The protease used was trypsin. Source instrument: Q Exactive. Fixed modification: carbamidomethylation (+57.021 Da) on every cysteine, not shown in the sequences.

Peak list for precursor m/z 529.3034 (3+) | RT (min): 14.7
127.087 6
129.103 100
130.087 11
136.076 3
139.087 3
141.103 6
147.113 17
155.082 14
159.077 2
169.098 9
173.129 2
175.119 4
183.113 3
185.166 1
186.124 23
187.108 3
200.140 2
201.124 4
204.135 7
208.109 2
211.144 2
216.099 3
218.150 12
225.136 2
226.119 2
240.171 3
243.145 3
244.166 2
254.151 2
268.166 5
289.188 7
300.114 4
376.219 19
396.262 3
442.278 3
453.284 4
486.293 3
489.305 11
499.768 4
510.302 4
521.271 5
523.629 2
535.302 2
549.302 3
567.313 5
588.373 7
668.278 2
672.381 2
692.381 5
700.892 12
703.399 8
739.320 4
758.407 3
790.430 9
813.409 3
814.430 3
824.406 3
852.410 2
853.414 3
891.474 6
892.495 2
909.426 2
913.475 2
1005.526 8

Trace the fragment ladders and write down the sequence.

The precursor, m/z 529.3034 with charge state 3+, has neutral mass 1584.888 Da.

The y ions, taken from the C-terminus, build up from water plus a proton (19.018):
y1 147.113: +128.095 = K
y2 218.150: +71.037 = A
y3 289.188: +71.038 = A
y4 376.219: +87.031 = S
y5 489.305: +113.086 = L/I
y6 588.373: +99.068 = V
y7 703.399: +115.026 = D
y8 790.430: +87.031 = S
y9 891.474: +101.044 = T
y10 1005.526: +114.052 = N
Step from the last y ion to MH+: 580.37 = a stretch that the mass alone does not identify

b ladder, read from the N-terminal end, beginning with a proton (1.007):
b2 186.124: +185.117 = a gap that could be G + K
b3 243.145: +57.021 = G
b5 453.284: +210.139 = a gap that could be L/I + P

Given the precursor mass, the b ion at 453.284 and the y ion at 1005.526 break bonds that are 128.09 apart: K

These singly charged ions give only part of the sequence: [185.117]G[210.139]KNTSDVLSAAK. I and L are not distinguished.

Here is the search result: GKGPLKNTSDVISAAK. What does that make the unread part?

GK weighs 185.116, for the gap of 185.117.
PL weighs 210.137, for the gap of 210.139.
Its calculated mass is 1584.884 Da, and the precursor gives 1584.888.

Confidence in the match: 99%
What each peak is: 147.11: y1+, 218.15: y2+, 289.19: y3+, 376.22: y4+, 489.31: y5+, 588.37: y6+, 703.40: y7+, 790.43: y8+, 891.47: y9+, 1005.53: y10+, 567.31: y11++, 672.38: y13++, 700.89: y14++, 186.12: b2+, 243.15: b3+, 453.28: b5+, 499.77: b10++, 549.30: b11++, 129.10: y1-H2O+, 130.09: y1-NH3+, 200.14: y2-H2O+, 201.12: y2-NH3+, 692.38: y14-NH3++, 169.10: b2-NH3+, 225.14: b3-H2O+, 226.12: b3-NH3+, 523.63: precursor-NH3+++, 127.09: internal GP-CO, 155.08: internal GP, 159.08: internal SA, 211.14: internal PL, 216.10: internal NT, 268.17: internal GPL, 396.26: internal KGPL